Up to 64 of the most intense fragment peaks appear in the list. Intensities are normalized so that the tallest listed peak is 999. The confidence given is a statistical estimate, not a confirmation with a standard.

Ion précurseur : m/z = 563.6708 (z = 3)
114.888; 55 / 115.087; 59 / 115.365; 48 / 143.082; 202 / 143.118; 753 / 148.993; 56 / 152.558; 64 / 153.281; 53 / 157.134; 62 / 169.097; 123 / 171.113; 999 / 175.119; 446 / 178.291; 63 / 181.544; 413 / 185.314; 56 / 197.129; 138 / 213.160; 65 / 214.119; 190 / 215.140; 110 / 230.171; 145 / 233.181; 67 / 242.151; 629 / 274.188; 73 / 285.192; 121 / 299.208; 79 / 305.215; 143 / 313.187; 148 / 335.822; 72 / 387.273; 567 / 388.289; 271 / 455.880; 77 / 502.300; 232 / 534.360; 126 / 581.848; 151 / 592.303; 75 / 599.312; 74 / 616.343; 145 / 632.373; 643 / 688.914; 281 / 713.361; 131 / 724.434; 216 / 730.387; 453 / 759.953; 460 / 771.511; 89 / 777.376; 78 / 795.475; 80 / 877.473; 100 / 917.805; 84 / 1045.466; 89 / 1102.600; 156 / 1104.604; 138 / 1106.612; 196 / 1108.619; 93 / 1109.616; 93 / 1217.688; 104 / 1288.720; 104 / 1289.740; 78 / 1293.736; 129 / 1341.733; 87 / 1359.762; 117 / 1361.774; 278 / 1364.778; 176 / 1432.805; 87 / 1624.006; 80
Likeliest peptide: VAAAITK(tmtpro)NNDLVR
How sure: 0.99
Runners-up: none close
Calculated mass: 1687.9906 Da; Mass error: +0.0 ppm; Protein: Tropomodulin-2 (Tmod2, Q9JKK7); Protein's organism: Mus musculus; Observed mass: 1687.991 Da
Fragment matches:
y1: 175.12
y2: 274.19
y3: 387.27
y4: 502.30
y5: 616.34
y6: 730.39
y7^2: 581.85
y8^2: 632.37
y9^2: 688.91
y10^2: 724.43
y11^2: 759.95
y12^2: 795.48
b2: 171.11
b3: 242.15
b4: 313.19
y5-NH3: 599.31
y6-NH3: 713.36
a2: 143.12
a4: 285.19
AA-CO internal: 115.09
AA internal: 143.08
IT-H2O internal: 197.13
LV internal: 213.16
AAA internal: 214.12
IT internal: 215.14
TK(tmtpro) internal: 534.36
whole tag: 305.22

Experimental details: The sample originates from Mus musculus. Sample conditions: strain: Ts65Dn x B6C3F1 offspring; material: cerebral cortex synaptic fraction; extract: Triton-insoluble synaptic fraction. The proteins had been digested by trypsin. For these measurements the instrument was Orbitrap Fusion.